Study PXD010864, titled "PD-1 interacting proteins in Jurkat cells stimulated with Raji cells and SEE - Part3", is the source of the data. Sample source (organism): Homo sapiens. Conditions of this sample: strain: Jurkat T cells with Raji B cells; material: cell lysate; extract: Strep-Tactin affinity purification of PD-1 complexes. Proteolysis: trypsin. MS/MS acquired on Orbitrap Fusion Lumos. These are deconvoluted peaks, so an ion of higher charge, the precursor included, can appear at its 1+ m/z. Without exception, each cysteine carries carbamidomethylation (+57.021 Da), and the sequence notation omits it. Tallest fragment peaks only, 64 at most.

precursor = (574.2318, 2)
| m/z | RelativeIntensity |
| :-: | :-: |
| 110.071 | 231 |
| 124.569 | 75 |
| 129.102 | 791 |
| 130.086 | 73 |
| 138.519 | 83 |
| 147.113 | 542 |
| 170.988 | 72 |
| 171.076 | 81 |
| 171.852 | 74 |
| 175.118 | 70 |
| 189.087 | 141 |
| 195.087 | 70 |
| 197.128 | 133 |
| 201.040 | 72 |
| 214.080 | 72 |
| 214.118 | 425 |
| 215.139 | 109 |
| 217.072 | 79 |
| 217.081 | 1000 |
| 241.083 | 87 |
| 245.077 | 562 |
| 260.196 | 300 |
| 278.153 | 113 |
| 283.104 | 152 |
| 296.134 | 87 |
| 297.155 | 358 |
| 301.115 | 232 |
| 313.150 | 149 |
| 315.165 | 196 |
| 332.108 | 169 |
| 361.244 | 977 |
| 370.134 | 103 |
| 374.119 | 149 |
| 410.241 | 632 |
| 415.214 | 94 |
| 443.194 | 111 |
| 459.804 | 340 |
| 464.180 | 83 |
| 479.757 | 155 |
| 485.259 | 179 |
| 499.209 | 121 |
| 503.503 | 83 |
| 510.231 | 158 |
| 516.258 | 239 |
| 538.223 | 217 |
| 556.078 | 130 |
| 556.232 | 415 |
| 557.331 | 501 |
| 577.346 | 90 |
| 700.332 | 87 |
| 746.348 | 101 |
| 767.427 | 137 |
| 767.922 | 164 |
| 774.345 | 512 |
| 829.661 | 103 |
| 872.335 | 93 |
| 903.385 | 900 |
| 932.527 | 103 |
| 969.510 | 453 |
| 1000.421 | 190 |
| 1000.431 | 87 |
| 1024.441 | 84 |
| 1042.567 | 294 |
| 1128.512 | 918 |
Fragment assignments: 147.113 is y1+; 278.153 is y2+; 415.214 is y3+; 516.258 is y4+; 774.345 is y6+; 903.385 is y7+; 245.077 is b2+; 374.119 is b3+; 129.102 is y1-H2O+; 130.086 is y1-NH3+; 443.194 is y7-H2O++; 217.081 is a2+; 110.071 is immonium H
Match: DEEEETHMK
Posterior probability: 99%
Could also be: none found
Mods: none
Explained intensity: 34%
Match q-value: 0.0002
From protein: Drebrin (DBN1, Q16643)
Protein's organism: Homo sapiens
Observed mass: 1146.449 Da